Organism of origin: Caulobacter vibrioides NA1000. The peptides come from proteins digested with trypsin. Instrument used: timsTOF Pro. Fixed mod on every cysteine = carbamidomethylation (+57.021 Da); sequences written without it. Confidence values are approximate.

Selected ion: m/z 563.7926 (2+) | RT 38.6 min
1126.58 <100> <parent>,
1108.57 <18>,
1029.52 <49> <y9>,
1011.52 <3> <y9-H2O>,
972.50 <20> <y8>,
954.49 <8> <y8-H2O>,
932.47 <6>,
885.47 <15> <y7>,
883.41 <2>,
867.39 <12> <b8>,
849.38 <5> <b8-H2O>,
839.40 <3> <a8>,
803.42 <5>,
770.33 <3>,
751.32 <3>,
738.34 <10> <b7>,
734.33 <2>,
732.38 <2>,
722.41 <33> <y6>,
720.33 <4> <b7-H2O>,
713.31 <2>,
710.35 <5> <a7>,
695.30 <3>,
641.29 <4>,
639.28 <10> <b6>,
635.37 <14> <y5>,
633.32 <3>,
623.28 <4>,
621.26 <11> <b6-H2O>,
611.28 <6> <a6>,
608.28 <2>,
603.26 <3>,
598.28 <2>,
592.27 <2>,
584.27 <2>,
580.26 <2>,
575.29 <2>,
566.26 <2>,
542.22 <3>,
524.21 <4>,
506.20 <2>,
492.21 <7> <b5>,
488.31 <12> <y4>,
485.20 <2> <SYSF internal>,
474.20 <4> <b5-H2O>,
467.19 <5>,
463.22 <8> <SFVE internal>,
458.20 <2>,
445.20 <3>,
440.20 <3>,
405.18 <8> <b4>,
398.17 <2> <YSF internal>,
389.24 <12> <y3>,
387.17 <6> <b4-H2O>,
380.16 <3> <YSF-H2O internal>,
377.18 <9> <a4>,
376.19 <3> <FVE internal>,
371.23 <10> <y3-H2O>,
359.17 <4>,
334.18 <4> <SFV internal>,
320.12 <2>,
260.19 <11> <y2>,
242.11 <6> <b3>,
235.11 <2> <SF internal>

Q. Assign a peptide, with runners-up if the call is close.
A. PGSYSFVELK
Match confidence: confident, 99%
Competing matches: none

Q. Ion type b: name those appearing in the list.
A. b3, b4, b5, b6, b7 and b8.

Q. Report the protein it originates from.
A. Porin (CCNA_02741, A0A0H3CBE4), residues 115 to 124.

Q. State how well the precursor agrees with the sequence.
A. Theoretical m/z 563.7926; mass error 0.0 ppm.

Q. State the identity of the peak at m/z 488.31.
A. The m/z 488.31 peak is y4, meaning the last 4 residues (VELK), charge 1+.